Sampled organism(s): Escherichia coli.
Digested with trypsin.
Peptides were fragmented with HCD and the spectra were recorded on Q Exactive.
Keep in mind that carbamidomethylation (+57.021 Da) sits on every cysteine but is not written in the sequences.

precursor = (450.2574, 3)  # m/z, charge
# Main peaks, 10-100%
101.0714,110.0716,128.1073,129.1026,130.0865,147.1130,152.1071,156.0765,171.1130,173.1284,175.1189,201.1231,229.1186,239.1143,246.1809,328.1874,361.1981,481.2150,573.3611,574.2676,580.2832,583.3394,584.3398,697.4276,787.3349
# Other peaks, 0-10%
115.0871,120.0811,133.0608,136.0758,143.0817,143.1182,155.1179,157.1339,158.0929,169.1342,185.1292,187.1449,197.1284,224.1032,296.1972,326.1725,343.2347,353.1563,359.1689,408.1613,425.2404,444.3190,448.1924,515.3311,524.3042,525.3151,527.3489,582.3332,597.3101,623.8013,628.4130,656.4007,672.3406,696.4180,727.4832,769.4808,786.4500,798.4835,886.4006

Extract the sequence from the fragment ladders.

A neutral mass of 1347.750 Da follows from the precursor at m/z 450.2574 with charge 3+.

y ladder, starting at 19.018 for water plus a proton, read from the C-terminus:
y1 147.1130: +128.0952 = K
y2 246.1809: +99.0679 = V
y4 444.3190: +198.1381 = maybe V + V
y5 573.3611: +129.0421 = E
y? 769.4808: +196.1197 = a gap that fits P + V (order open)
Last y -> MH+ (whole peptide): 579.28 = a stretch of undetermined residues

b ions: N-terminus first, starting mass one proton (1.007):
b2 239.1143: +238.1070 = a gap that fits H + T (order open)
b3 353.1563: +114.0420 = N
b? 481.2150: +128.0587 = a gap that fits Q, or A + G (order open)
b? 580.2832: +99.0682 = V

Combined: [gap 238.1070]N[gap 128.0587]V[gap 196.1197]E[gap 198.1381]VK. These steps give only the mass of each gap.

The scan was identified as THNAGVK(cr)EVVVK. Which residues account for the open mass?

238.1070: TH, 238.107 by calculation
128.0587: AG, 128.059 by calculation
196.1197: K(cr), 196.121 by calculation
198.1381: VV, 198.137 by calculation
The peptide's calculated mass is 1347.751 Da.

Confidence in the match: 99%
Fragment annotation: 173.1284 y3^2; 110.0716 immonium H; 481.2150 b5; 147.1130 y1; 129.1026 y1-H2O; 573.3611 y5; 246.1809 y2; 239.1143 b2; 580.2832 b6; 328.1874 int(EVV); 130.0865 y1-NH3; 425.2404 int(VK(cr)E); 769.4808 y6; 524.3042 int(VK(cr)EV); 444.3190 y4; 353.1563 b3